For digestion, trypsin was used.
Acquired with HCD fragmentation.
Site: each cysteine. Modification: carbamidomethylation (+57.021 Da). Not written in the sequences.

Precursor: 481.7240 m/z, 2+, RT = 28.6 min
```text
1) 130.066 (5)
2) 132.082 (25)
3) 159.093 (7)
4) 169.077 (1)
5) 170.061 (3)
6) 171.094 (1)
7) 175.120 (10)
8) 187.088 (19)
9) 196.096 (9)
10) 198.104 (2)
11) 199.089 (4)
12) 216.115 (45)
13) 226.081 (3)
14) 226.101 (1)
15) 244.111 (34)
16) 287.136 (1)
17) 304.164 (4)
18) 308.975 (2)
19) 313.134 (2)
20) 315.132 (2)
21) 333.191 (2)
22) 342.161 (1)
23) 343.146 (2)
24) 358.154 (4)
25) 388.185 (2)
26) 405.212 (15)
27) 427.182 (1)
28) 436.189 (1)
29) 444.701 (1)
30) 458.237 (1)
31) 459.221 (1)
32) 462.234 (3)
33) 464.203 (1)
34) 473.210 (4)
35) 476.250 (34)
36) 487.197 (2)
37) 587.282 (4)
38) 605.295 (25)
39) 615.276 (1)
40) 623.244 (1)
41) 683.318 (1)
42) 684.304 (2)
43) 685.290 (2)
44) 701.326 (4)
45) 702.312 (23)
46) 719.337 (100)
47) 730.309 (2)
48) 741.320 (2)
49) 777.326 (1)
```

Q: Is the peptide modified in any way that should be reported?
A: Nope.

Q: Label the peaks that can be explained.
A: 175.12 is y1 +R | 304.16 is y2 +E | 405.21 is y3 +T | 476.25 is y4 +A | 605.30 is y5 +E | 719.34 is y6 +N | 244.11 is b2 +GW | 358.15 is b3 +N | 487.20 is b4 +E | 287.14 is y2-NH3 | 388.19 is y3-NH3 | 458.24 is y4-H2O | 459.22 is y4-NH3 | 587.28 is y5-H2O | 701.33 is y6-H2O | 702.31 is y6-NH3 | 444.70 is y7-NH3++ | 226.10 is b2-H2O | 216.12 is a2 | 473.21 is parent-NH3++ | 315.13 is int. NEA | 159.09 is imm. W

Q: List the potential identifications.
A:
1. GWNEATER [99%]

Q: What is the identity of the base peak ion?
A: The peak at m/z 719.337 is the ion y6, which here means the last 6 residues (NEATER), charge 1+.

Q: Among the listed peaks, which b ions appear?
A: b2, b3 and b4.

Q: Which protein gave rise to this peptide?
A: Putative uncharacterized protein PKD1L1-AS1 (PKD1L1-AS1, Q9H7B7), residues 70 to 77.